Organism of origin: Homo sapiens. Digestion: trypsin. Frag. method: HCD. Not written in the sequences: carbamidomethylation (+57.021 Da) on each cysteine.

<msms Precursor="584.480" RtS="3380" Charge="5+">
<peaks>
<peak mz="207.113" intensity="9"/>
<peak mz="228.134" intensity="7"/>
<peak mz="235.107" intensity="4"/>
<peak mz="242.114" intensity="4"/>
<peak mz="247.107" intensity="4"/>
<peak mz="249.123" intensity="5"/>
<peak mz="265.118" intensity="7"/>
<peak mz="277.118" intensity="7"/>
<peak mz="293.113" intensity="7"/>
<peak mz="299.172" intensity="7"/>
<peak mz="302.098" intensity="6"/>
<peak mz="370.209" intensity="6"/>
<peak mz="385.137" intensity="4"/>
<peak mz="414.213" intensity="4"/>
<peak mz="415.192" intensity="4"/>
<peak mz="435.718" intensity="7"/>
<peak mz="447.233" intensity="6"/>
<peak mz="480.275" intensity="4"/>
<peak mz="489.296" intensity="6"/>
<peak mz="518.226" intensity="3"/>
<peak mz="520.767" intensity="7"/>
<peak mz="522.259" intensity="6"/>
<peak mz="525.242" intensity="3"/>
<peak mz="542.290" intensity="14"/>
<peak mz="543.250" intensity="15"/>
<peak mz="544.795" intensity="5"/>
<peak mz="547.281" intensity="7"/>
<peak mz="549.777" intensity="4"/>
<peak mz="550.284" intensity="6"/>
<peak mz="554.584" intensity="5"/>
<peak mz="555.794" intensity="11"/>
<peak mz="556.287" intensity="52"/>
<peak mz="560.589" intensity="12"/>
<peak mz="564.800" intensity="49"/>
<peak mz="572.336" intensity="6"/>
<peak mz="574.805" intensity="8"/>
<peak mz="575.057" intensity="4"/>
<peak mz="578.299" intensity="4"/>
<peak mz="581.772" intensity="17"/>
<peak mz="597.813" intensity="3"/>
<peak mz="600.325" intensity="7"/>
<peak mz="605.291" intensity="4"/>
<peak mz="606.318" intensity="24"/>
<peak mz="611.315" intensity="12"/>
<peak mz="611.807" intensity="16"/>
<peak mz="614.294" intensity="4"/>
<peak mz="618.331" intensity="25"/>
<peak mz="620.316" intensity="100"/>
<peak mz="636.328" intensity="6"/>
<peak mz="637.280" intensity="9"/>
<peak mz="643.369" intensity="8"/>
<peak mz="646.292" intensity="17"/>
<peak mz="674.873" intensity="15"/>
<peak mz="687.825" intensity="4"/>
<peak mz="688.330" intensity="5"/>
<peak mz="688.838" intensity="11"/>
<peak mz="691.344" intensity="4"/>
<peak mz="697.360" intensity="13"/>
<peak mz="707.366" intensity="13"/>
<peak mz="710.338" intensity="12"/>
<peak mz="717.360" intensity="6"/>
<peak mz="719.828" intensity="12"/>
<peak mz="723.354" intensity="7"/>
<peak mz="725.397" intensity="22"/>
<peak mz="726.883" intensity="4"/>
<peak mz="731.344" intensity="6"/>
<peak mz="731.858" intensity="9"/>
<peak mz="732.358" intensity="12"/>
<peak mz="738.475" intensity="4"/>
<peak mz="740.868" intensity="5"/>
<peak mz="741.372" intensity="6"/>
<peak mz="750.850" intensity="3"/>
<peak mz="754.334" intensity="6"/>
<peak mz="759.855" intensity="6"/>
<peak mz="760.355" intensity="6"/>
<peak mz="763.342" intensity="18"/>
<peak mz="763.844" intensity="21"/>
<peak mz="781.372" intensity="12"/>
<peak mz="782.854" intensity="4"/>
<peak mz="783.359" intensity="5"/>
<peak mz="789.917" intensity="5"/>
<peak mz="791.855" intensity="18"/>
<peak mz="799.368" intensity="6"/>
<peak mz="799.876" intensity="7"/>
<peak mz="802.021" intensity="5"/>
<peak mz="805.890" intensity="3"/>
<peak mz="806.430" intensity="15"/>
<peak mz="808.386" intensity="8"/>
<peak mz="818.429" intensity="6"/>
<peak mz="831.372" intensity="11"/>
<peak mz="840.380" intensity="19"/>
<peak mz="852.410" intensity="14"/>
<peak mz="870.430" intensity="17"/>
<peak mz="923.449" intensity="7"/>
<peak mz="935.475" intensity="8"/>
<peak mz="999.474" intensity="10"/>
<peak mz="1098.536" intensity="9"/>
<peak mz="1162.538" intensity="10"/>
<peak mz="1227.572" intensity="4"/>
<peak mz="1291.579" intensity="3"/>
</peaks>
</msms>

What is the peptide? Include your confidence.
* EREQPPRFAQPGSFEYEYAM[Oxidation]RWK	99%

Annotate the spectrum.
489.296,y3
636.328,y4
707.366,y5
870.430,y6
435.718,y6 2+
999.474,y7
1162.538,y8
581.772,y8 2+
1291.579,y9
646.292,y9 2+
719.828,y10 2+
763.342,y11 2+
791.855,y12 2+
840.380,y13 2+
560.589,y13 3+
760.355,y18 3+
415.192,b3
543.250,b4
447.233,b7 2+
520.767,b8 2+
556.287,b9 2+
620.316,b10 2+
697.360,b12 2+
740.868,b13 2+
643.369,y5-CH4SO
806.430,y6-CH4SO
935.475,y7-CH4SO
1098.536,y8-CH4SO
1227.572,y9-CH4SO
614.294,y9-CH4SO 2+
687.825,y10-CH4SO 2+
731.344,y11-CH4SO 2+
754.334,y11-H2O 2+
759.855,y12-CH4SO 2+
782.854,y12-H2O 2+
808.386,y13-CH4SO 2+
831.372,y13-H2O 2+
525.242,b4-H2O
547.281,b9-H2O 2+
611.315,b10-H2O 2+
611.807,b10-NH3 2+
688.838,b12-NH3 2+
731.858,b13-H2O 2+
732.358,b13-NH3 2+
805.890,b14-NH3 2+
207.113,int. SF-CO
235.107,int. SF
242.114,int. PGS
249.123,int. FE-CO
265.118,int. EY-CO
277.118,int. FE
293.113,int. EY
414.213,int. REQ
518.226,int. PGSFE
600.325,int. PRFAQ
688.330,y10-CH4SO 2+ 13C
741.372,b13 2+ 13C
763.844,y11 2+ 13C
783.359,y12-H2O 2+ 13C

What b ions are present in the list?
b3, b4, b7, b8, b9, b10, b12 and b13.